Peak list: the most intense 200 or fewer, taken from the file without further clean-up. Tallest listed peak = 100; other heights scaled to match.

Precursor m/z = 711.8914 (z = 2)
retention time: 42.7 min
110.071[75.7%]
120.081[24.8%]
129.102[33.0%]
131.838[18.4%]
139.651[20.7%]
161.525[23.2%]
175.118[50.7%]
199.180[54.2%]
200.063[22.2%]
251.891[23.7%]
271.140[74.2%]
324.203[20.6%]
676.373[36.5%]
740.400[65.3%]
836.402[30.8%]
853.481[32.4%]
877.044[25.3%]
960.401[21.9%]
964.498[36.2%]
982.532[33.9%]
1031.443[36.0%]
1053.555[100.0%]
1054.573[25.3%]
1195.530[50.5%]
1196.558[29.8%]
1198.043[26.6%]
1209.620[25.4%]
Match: VNGVAELHSDLLR (99%)
PTMs: none
Molecular formula: C61H103N19O20
Theoretical neutral mass: 1421.7627 Da
Precursor mass error: +3.9 ppm
Explained intensity: 46%
Cleavages seen: 6 of 12
Neutral mass: 1421.768 Da
Order taken from the database: V1-G3, H8-L12
What each peak is:
175.12,y1
740.40,y6
853.48,y7
982.53,y8
1053.56,y9
271.14,b3
964.50,y8-H2O
110.07,imm H

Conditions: Taxon: Aspergillus brasiliensis CBS 101740. Protease for the digest: trypsin. Instrument used: Q Exactive HF.